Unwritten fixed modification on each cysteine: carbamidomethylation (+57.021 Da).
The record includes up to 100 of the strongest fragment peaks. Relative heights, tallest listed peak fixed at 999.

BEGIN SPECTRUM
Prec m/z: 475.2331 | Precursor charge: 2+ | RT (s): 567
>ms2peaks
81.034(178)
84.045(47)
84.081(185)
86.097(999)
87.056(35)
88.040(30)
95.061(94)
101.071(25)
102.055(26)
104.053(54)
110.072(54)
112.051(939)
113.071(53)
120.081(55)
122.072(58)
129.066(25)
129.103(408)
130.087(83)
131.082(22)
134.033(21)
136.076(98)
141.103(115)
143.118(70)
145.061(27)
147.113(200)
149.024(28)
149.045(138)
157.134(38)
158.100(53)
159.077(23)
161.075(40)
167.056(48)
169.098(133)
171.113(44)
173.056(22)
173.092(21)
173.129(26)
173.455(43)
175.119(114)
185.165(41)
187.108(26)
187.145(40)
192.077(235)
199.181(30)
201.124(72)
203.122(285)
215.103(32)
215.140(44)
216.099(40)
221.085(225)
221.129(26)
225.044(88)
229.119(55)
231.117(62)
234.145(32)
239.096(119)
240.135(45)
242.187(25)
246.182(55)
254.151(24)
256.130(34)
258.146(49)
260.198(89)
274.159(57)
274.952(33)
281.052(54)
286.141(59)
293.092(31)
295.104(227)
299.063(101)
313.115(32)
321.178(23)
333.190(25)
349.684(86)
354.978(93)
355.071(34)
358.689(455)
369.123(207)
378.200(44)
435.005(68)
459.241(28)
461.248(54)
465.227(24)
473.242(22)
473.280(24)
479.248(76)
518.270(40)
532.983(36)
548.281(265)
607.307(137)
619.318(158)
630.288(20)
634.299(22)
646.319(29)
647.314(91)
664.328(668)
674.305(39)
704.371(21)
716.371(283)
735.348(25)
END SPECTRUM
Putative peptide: DGIGGATGSSK
Certainty: very strong, 99%
Modified residues: none; Elemental formula: C37H64N12O17; Theoretical neutral mass: 948.4512 Da; Precursor error: +0.4 ppm; Precursor neutral mass: 948.452 Da; Residues the ladder does not order: D1-G2, G5-A6
Interpreted peaks:
y1	147.113
y2	234.145
y3	321.178
y4	378.200
y5	479.248
y7	607.307
y8	664.328
b2	173.056
b3	286.141
y1-H2O	129.103
y1-NH3	130.087
y8-H2O	646.319
a1	88.040
a2	145.061
a3	258.146
imm. K-NH3	84.081
imm. L/I	86.097
Probable co-eluting peptide: MVPASGAASR, 2+, precursor 473.74. Ions: y1 175.119, b2 231.117, y3 333.190, y5 461.248, y6 548.281, y7 619.318, y8 716.371

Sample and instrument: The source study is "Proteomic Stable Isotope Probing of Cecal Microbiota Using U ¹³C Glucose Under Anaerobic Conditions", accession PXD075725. Recorded for this sample: organism: mouse cecal microbiota; treatment: 100% U-13C glucose labelling; medium: deoxygenated M9 medium with 0.3 g/L sodium thioglycolate; setting: anaerobic incubation. The proteins had been digested by trypsin. Mass spectrometer Orbitrap Fusion Lumos, fragmentation HCD.